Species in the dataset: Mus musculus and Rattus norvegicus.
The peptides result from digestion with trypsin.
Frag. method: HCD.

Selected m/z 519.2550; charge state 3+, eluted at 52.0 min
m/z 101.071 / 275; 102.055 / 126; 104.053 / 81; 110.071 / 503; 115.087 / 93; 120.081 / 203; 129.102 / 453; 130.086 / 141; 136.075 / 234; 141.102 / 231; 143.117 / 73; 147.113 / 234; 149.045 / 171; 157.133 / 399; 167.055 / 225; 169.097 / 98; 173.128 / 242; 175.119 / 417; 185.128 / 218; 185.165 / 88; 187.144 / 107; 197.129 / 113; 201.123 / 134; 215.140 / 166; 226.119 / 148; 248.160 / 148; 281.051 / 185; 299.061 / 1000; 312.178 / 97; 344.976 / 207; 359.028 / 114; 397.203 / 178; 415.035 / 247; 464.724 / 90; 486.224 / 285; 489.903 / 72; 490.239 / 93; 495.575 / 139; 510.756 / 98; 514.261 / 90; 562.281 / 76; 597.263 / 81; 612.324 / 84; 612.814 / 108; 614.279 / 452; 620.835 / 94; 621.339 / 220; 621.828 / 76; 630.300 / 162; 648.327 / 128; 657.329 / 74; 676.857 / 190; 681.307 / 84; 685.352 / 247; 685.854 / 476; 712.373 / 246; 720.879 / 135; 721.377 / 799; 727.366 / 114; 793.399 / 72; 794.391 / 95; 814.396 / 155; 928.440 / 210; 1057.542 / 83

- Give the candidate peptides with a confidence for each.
  APQMTVNSLQC[Propionamide]HR - 0.90

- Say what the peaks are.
  110.07 [imm(H)], 614.28 [y4], 175.12 [y1], 486.22 [y3], 101.07 [imm(Q)], 141.10 [a2], 928.44 [y7], 630.30 [y10²⁺], 814.40 [y6], 495.58 [y12³⁺], 727.37 [y5], 169.10 [b2], 312.18 [y2], 464.72 [y7²⁺], 514.26 [y8²⁺], 104.05 [imm(M)]